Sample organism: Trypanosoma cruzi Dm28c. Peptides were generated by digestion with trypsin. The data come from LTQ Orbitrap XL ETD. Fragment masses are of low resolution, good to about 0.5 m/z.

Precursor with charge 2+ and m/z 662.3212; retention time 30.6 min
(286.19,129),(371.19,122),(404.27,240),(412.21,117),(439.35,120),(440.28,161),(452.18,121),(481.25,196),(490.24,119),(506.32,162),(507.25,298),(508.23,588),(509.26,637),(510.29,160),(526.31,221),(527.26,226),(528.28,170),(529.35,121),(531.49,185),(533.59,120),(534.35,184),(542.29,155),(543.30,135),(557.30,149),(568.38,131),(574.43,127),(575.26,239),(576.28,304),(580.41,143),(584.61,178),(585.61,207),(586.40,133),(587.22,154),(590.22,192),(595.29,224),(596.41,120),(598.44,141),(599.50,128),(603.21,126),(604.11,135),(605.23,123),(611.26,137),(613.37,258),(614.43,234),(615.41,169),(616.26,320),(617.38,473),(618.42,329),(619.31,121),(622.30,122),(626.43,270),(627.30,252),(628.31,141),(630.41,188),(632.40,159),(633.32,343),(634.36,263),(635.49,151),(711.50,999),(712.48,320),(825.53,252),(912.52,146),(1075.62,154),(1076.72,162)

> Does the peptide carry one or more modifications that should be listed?
Yes. To report: oxidation on M2.

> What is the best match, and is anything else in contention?
TM[+15.9949]YSNPPITGAR
Probability correct: 0.99

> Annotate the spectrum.
404.27 → y4
614.43 → y6
711.50 → y7
825.53 → y8
912.52 → y9
1075.62 → y10
412.21 → b3
613.37 → b5
286.19 → y3-NH3
481.25 → b4-H2O
595.29 → b5-H2O
712.48 → y7 isotope

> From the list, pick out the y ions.
y4, y6, y7, y8, y9 and y10.

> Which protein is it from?
aspartate transaminase (TCDM_00869, V5BVY2), residues 302 to 313.